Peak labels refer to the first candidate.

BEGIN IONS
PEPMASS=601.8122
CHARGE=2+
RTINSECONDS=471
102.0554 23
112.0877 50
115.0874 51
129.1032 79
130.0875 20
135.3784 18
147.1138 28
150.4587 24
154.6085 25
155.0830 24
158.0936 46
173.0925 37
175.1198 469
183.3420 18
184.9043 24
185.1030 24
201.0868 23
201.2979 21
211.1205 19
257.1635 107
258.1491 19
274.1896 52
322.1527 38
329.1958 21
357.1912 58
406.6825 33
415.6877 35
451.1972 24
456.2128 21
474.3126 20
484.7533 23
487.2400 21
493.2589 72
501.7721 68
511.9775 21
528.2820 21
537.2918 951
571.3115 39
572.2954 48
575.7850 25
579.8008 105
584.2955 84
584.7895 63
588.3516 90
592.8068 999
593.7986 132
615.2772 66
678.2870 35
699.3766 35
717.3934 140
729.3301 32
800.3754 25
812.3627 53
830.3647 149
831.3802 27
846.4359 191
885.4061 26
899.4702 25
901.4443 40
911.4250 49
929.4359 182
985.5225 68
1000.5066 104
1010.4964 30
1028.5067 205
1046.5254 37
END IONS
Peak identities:
mz,ion
175.1198,y1
274.1896,y2
474.3126,y4
588.3516,y5
717.3934,y6
846.4359,y7
501.7721,y8 2+
537.2918,y9 2+
201.0868,b2
357.1912,b3
615.2772,b5
729.3301,b6
830.3647,b7
415.6877,b7 2+
929.4359,b8
1028.5067,b9
158.0936,y1-NH3
257.1635,y2-NH3
699.3766,y6-H2O
985.5225,y8-NH3
493.2589,y8-NH3 2+
528.2820,y9-H2O 2+
812.3627,b7-H2O
406.6825,b7-H2O 2+
911.4250,b8-H2O
456.2128,b8-H2O 2+
1010.4964,b9-H2O
102.0554,a1
173.0925,a2
329.1958,a3
901.4443,a8
1000.5066,a9
592.8068,p-H2O 2+
112.0877,imm. R-NH3
Best hit: EAREENTVVR
P(correct): 0.99
Molecular formula: C48H83N17O19; Precursor mass error: +3.9 ppm; Matched intensity: 79%; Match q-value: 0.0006; Protein match: 3-deoxy-7-phosphoheptulonate synthase (aroF, A0A6N7IQC8); Neutral mass: 1201.610 Da; Order not fixed by the main ion series: none

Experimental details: Sample species: Desulfofundulus sp. TPOSR. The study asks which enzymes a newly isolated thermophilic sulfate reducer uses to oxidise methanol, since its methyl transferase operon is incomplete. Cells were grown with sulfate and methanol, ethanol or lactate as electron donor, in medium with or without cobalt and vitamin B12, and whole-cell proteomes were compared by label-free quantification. Conditions of this sample: strain: TPOSR (DSM 110707); genome: GCF_011393055.1; material: cells; treatment: methanol (20 mM) as electron donor; time: mid-exponential phase. Protein cleavage by trypsin. How were the spectra acquired? On Orbitrap Exploris 480, using HCD.